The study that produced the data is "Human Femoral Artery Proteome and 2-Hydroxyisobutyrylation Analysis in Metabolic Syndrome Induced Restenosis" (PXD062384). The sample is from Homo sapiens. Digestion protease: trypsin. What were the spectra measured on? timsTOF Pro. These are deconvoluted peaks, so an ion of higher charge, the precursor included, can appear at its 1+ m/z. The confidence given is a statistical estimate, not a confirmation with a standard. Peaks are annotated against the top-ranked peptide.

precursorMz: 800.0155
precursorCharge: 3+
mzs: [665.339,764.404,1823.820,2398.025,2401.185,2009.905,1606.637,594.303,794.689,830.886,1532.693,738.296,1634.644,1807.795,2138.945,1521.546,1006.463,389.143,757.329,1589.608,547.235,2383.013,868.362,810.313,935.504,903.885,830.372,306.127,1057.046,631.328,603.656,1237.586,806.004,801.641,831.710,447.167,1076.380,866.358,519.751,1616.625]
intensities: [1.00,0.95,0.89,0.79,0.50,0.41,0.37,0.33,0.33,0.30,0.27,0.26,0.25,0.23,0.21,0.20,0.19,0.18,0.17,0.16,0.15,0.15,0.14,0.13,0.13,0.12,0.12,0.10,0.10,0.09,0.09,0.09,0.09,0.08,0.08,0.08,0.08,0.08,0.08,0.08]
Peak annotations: no ion series assigned
Putative peptide: no confident match
Observed mass: 2397.025 Da